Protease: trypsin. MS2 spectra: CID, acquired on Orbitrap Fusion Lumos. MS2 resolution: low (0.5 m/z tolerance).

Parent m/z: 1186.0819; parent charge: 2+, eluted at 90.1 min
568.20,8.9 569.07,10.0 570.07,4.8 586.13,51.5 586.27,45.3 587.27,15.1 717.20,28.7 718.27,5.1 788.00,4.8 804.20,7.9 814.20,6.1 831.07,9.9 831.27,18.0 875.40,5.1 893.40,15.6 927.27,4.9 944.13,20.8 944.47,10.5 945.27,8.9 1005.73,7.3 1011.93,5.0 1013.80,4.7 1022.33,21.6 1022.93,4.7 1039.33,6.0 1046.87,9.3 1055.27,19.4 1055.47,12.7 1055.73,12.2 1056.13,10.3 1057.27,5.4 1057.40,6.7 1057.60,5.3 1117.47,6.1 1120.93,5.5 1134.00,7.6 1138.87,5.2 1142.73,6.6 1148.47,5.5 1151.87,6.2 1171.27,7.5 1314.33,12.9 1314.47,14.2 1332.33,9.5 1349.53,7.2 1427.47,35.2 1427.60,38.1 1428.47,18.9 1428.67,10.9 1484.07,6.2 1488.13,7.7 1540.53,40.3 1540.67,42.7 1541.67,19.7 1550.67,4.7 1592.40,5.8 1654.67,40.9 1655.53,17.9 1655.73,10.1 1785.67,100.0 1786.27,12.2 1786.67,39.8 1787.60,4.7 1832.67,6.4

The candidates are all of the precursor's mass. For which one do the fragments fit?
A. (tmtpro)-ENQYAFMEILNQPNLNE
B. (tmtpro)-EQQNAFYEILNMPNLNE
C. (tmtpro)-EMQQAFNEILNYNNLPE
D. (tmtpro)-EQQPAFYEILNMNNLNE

It's B: (tmtpro)-EQQNAFYEILNMPNLNE. The b and y ion matches total 4 for A, 14 for B, 5 for C and 1 for D.

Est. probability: 0.99
Interpreted peaks: {"568.20": "y5-H2O", "569.07": "y5-NH3", "570.07": "y5-NH3 13C", "586.13": "y5", "717.20": "y6", "718.27": "y6 13C", "804.20": "b4", "814.20": "y7-NH3", "831.27": "y7", "875.40": "b5", "927.27": "y8-NH3", "944.13": "y8", "1022.33": "b6", "1039.33": "y9-H2O", "1057.40": "y9", "1314.47": "b8", "1332.33": "y11-NH3", "1349.53": "y11", "1427.60": "b9", "1428.47": "b9 13C", "1540.67": "b10", "1541.67": "b10 13C", "1550.67": "y13-NH3", "1654.67": "b11", "1655.53": "b11 13C", "1785.67": "b12"}